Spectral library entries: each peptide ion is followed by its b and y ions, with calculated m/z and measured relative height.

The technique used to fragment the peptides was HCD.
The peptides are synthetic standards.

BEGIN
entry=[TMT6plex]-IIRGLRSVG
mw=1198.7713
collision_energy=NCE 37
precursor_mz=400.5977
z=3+
Product m/z	rel. int.	Ion
175.108	7	y2
306.723	22	b3²⁺
335.234	16	b4²⁺
343.254	100	b1
372.727	8	y7²⁺
391.776	23	b5²⁺
418.241	14	y4
429.269	24	y8²⁺
456.338	41	b2
469.827	7	b6²⁺
531.325	17	y5
588.346	97	y6
782.545	6	b5
END

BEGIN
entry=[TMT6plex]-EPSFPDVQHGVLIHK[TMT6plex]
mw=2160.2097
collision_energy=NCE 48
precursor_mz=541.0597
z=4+
Product m/z	rel. int.	Ion
257.171	33	y2²⁺
313.713	4	y3²⁺
359.213	100	b1
370.255	1	y4²⁺
376.276	82	y1
448.300	2	y6²⁺
456.266	17	b2
513.335	58	y2
516.829	3	y7²⁺
543.298	44	b3
626.419	12	y3
633.819	1	b9²⁺
690.366	15	b4
739.503	7	y4
838.571	2	y5
895.593	4	y6
902.446	10	b6
1001.514	2	b7
1032.652	1	y7
1129.573	2	b8
END

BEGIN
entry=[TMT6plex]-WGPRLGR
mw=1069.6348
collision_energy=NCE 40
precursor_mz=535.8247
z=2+
Product m/z	rel. int.	Ion
175.119	100	y1
232.140	11	y2
299.693	3	y5²⁺
328.204	18	y6²⁺
345.224	19	y3
363.716	47	b4²⁺
416.250	65	b1
420.258	6	b5²⁺
448.769	17	b6²⁺
473.271	63	b2
598.378	9	y5
655.400	22	y6
726.425	6	b4
END

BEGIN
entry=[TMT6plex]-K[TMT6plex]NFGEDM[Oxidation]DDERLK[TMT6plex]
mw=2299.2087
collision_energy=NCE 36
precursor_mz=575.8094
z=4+
Product m/z	rel. int.	Ion
294.218	2	b1²⁺
323.234	9	y3²⁺
351.239	3	b2²⁺
376.276	12	y1
387.755	100	y4²⁺
424.773	3	b3²⁺
445.269	15	y5²⁺
453.284	1	b4²⁺
489.360	7	y2
502.782	2	y6²⁺
517.805	4	b5²⁺
575.319	25	b6²⁺
576.300	52	y7²⁺
706.350	3	b8²⁺
763.864	8	b9²⁺
END

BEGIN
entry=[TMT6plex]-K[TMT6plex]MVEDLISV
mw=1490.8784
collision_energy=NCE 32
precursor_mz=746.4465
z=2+
Product m/z	rel. int.	Ion
205.118	8	y2
318.202	1	y3
473.793	5	b4²⁺
531.307	100	b5²⁺
587.849	95	b6²⁺
644.391	65	b7²⁺
687.907	23	b8²⁺
946.580	1	b4
1061.607	5	b5
1174.691	6	b6
1287.775	2	b7
END

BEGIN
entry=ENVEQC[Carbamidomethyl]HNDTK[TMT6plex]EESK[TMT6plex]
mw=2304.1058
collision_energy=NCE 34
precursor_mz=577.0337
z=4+
Product m/z	rel. int.	Ion
244.093	27	b2
376.276	61	y1
463.308	73	y2
515.947	32	y9³⁺
539.829	20	y5²⁺
569.291	100	y10³⁺
571.928	14	b12³⁺
590.353	36	y6²⁺
592.350	50	y3
611.977	20	y11³⁺
647.866	30	y7²⁺
654.991	89	y12³⁺
688.014	45	y13³⁺
704.888	57	y8²⁺
721.393	32	y4
773.417	25	y9²⁺
END

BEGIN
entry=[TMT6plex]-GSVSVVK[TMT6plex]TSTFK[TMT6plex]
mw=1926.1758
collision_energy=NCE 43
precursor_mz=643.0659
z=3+
Product m/z	rel. int.	Ion
287.192	33	b1
374.224	64	b2
376.276	67	y1
473.292	45	b3
523.344	35	y2
558.363	33	b7²⁺
560.324	100	b4
585.368	14	y6²⁺
608.887	12	b8²⁺
624.392	28	y3
634.903	13	y7²⁺
652.403	10	b9²⁺
659.393	69	b5
702.927	11	b10²⁺
711.424	38	y4
727.953	12	y9²⁺
758.461	41	b6
776.461	12	b11²⁺
777.487	7	y10²⁺
812.472	50	y5
821.003	5	y11²⁺
1115.719	8	b7
1268.798	8	y7
END